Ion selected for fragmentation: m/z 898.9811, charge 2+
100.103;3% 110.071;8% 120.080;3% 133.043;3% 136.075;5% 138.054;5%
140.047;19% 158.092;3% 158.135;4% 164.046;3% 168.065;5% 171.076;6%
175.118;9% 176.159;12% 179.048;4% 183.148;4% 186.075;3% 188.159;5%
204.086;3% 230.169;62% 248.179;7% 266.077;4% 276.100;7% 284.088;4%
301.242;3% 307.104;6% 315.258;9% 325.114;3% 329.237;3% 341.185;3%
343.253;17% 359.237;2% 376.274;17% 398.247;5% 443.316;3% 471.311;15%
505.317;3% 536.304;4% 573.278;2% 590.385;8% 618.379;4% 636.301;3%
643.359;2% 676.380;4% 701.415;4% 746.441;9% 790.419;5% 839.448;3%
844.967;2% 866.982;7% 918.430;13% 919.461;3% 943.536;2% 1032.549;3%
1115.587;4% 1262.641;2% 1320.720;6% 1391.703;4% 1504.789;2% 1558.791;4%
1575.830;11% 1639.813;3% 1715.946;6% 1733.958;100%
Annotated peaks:
ion	m/z
y1 +K[TMT6plex]	376.274
y2 +E	505.317
y4 +GN	676.380
y5 +N	790.419
y6 +E	919.461
y7 +I	1032.549
b1 +[TMT6plex]-L	343.253
b2 +Q	471.311
b3 +F	618.379
y8-CH4SO	1115.587
b4-CH4SO	701.415
b6-CH4SO	943.536
a1	315.258
a2	443.316
a3	590.385
p-CH4SO++	866.982
Imm-F	120.080
cleaved tag	230.169
Peptide: [TMT6plex]-LQFM[Oxidation]IENGNEK[TMT6plex] (firm, 99%)
Modified residues: a TMT 6/10/11-plex tag on the N-terminus, oxidation on M4 and a TMT 6/10/11-plex tag on K11
Precursor mass error: -3.8 ppm
Bond coverage: 9 of 10
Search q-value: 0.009
Organism: Nematostella vectensis
Observed mass: 1795.948 Da
Stretches of unproven order: G8-N9

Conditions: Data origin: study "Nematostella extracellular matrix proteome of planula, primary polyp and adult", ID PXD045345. The sample derives from Nematostella vectensis. Sample conditions: material: decellularized mesoglea (extracellular matrix). The enzyme used for digestion was trypsin. Source instrument: Q Exactive.